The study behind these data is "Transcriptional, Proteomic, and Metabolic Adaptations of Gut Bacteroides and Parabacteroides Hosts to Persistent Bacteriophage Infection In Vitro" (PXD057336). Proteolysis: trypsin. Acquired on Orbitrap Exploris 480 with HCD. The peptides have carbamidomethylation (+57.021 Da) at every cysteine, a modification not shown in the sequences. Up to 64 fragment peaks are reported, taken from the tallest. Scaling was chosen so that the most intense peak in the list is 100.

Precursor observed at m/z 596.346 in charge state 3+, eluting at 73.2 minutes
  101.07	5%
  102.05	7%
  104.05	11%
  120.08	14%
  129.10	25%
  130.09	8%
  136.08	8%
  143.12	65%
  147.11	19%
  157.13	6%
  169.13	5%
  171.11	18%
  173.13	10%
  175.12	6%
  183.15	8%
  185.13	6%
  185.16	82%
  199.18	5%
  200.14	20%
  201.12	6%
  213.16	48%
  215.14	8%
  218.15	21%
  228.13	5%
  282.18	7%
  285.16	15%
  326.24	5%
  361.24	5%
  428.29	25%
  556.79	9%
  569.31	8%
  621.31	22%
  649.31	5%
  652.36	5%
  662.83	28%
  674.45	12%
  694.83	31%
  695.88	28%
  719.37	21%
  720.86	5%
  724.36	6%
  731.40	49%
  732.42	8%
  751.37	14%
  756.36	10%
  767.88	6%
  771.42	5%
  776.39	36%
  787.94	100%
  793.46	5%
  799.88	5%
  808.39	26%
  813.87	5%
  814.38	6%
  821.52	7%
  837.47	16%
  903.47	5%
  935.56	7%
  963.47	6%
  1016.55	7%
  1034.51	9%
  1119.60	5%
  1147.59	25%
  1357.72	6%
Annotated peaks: imm(M) at 104.05; y_1-H2O at 129.10; y_1-NH3 at 130.09; imm(Y) at 136.08; internal-GL-CO at 143.12; y_1 at 147.11; internal-LA-CO at 157.13; internal-GL at 171.11; internal-LA at 185.13; a_2 at 185.16; y_2-H2O at 200.14; y_2-NH3 at 201.12; b_2 at 213.16; y_2 at 218.15; internal-PIA at 282.18; b_3 at 326.24; y_4 at 428.29; y_12 2+ at 652.36; y_13 2+ at 695.88; y_14 2+ at 731.40; y_15 2+ at 787.94; y_16 2+ at 837.47
Possible identities:
#1 IVLASGRPTYGLMPIAK (confidence 75%)
#2 IVLASGRPTYGLMPLAK (confidence 25%)
Leucine and isoleucine cannot be told apart here.
Neutral mass: 1786.016 Da